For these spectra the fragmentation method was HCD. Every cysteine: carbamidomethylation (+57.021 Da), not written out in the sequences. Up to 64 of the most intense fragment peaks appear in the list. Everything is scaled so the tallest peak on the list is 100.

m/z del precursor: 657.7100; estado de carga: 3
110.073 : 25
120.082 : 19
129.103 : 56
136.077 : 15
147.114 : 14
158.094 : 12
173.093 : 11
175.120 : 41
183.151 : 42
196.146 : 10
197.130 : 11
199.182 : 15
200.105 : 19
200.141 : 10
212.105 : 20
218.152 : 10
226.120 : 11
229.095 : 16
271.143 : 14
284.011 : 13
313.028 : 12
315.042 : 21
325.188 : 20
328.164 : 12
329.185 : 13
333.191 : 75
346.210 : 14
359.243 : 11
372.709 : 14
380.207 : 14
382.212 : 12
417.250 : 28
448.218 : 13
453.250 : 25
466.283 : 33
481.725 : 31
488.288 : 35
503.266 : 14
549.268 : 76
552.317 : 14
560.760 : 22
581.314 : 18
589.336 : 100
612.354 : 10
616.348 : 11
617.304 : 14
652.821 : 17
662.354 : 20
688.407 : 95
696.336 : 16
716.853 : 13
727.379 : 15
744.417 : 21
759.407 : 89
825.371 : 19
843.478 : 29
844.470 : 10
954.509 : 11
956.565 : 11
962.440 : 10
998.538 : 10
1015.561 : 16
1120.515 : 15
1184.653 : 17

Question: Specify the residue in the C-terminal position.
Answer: The residue is lysine (K).

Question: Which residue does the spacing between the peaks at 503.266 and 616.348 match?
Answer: Peak-to-peak difference 113.082; matches leucine or isoleucine (L/I), residue mass 113.084.

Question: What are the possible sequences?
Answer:
#1 KYPNLQVIGGNVVTAAQAK: confident

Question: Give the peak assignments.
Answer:
589.336  y6
688.407  y7
129.103  y1-H2O
488.288  y5
843.478  b7
417.250  y4
453.250  int. PNLQ
744.417  b6
325.188  int. PNL
1184.653  b11
1015.561  y11
229.095  int. GGN
136.077  imm(Y)
727.379  b6-NH3
271.143  int. GNV
147.114  y1
552.317  int. PNLQV
503.266  b4
372.709  b6^2+
346.210  y3
329.185  y3-NH3
328.164  int. GGNV
956.565  b8
616.348  b5
200.141  y2-H2O
218.152  y2
998.538  y11-NH3

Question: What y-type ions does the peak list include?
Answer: y1, y2, y3, y4, y5, y6, y7 and y11.

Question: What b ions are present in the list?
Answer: b4, b5, b6, b7, b8 and b11.

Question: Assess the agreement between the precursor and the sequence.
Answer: The theoretical value, m/z 657.7056, yields a relative error of +6.7 ppm.

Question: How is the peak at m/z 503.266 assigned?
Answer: That's b4 at m/z 503.266, in other words the first 4 residues (KYPN), charge 1+.